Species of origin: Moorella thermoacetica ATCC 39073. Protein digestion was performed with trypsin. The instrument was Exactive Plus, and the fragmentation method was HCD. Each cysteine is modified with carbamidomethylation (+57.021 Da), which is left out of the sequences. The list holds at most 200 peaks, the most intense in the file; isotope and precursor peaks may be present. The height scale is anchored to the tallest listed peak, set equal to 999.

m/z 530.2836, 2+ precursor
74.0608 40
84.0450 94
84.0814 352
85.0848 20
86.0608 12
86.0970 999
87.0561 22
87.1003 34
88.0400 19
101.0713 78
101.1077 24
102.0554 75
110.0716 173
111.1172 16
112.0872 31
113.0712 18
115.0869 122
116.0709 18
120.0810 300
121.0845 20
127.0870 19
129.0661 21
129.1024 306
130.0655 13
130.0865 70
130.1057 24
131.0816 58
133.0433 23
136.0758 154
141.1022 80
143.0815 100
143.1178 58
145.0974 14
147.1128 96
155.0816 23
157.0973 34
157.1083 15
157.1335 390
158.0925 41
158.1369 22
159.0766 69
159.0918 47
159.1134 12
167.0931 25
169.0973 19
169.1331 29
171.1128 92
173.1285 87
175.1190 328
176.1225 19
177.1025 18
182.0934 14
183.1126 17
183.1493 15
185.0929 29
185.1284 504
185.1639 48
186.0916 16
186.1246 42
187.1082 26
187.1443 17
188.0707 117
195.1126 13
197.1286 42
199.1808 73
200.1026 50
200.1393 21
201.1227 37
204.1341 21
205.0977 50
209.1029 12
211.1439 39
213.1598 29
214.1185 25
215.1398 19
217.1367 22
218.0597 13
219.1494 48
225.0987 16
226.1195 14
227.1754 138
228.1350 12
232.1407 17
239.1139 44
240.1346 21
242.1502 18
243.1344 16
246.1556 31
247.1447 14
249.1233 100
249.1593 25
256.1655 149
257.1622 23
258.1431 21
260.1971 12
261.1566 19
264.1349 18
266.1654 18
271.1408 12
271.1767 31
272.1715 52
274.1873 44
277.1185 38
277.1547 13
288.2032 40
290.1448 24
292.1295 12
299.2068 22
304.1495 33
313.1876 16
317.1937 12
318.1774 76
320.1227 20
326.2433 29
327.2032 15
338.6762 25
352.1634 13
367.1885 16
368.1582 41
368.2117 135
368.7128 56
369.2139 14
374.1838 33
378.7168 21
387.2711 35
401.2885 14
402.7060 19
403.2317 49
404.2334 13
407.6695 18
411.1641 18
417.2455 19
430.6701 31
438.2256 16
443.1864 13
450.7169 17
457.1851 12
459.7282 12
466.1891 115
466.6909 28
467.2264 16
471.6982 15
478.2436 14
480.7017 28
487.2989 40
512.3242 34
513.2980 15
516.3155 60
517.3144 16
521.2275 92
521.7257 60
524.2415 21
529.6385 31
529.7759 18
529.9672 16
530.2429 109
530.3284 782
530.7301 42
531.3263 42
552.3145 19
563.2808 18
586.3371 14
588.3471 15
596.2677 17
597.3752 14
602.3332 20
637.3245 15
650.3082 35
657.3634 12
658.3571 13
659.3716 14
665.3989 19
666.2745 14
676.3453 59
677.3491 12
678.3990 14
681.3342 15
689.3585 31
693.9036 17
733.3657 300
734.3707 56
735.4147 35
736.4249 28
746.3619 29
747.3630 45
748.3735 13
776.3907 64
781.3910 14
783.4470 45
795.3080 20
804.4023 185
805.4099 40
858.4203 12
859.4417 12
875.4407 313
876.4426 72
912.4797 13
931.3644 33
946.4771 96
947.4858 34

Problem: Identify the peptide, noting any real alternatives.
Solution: LAAAGCEIVR
Probability: 99%

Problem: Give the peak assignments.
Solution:
84.0450 → immonium E-H2O
86.0970 → immonium L/I
87.1003 → immonium L/I isotope
101.0713 → internal AG-CO
102.0554 → immonium E
112.0872 → immonium R-NH3
115.0869 → internal AA-CO
129.0661 → internal AG
133.0433 → immonium C(cam)
143.0815 → internal AA
157.1083 → y1-H2O
157.1335 → a2
158.0925 → y1-NH3
158.1369 → a2 isotope
175.1190 → y1
176.1225 → y1 isotope
185.1284 → b2
185.1639 → internal IV-CO
200.1026 → internal AAG
213.1598 → internal IV
214.1185 → internal AAA
215.1398 → internal EI-CO
218.0597 → internal GC
243.1344 → internal EI
256.1655 → b3
257.1622 → y2-NH3
271.1408 → internal AAAG
274.1873 → y2
299.2068 → a4
327.2032 → b4
338.6762 → y5 2+
367.1885 → y6 2+
387.2711 → y3
402.7060 → y7 2+
438.2256 → y8 2+
516.3155 → y4
517.3144 → y4 isotope
676.3453 → y5
677.3491 → y5 isotope
733.3657 → y6
734.3707 → y6 isotope
804.4023 → y7
805.4099 → y7 isotope
858.4203 → y8-NH3
875.4407 → y8
876.4426 → y8 isotope
946.4771 → y9
947.4858 → y9 isotope

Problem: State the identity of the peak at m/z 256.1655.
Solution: m/z 256.1655 = b3; the first 3 residues (LAA), charge 1+.

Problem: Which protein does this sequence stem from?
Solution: 4-hydroxy-3-methylbut-2-en-1-yl diphosphate synthase (flavodoxin) (ispG, Q2RJN2), residues 47 to 56; it is shared, with other genes numbering 1.

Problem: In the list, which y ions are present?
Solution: y1, y2, y3, y4, y5, y6, y7, y8 and y9.